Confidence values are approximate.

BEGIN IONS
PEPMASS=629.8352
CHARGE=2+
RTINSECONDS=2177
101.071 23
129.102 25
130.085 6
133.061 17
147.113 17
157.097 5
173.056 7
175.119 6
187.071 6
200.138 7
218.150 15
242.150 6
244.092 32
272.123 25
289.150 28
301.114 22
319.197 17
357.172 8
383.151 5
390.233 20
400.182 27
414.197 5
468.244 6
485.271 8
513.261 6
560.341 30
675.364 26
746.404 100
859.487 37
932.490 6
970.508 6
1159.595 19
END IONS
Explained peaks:
147.113 y1 +K
218.150 y2 +A
319.197 y3 +T
390.233 y4 +A
560.341 y6 +GI
675.364 y7 +D
746.404 y8 +A
859.487 y9 +I
1159.595 y12 +GDQ
157.097 b2 +VG
272.123 b3 +D
400.182 b4 +Q
513.261 b5 +I
130.085 y1-NH3
200.138 y2-H2O
485.271 y10-H2O(2+)
383.151 b4-NH3
129.102 a2
173.056 int(GD)
187.071 int(AD)
242.150 int(QI)
244.092 int(DQ)
301.114 int(GDQ)
414.197 int(GDQI)
101.071 Q immonium
First choice: VGDQIADGIATAK
Reliability: secure
Next best: none close
Modifications: none; Formula: C53H91N15O20; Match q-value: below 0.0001; Measured neutral mass: 1257.656 Da

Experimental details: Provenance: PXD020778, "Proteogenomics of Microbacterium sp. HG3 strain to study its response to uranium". Sample from Microbacterium sp. Proteolytic enzyme: trypsin. Instrument: Q Exactive HF.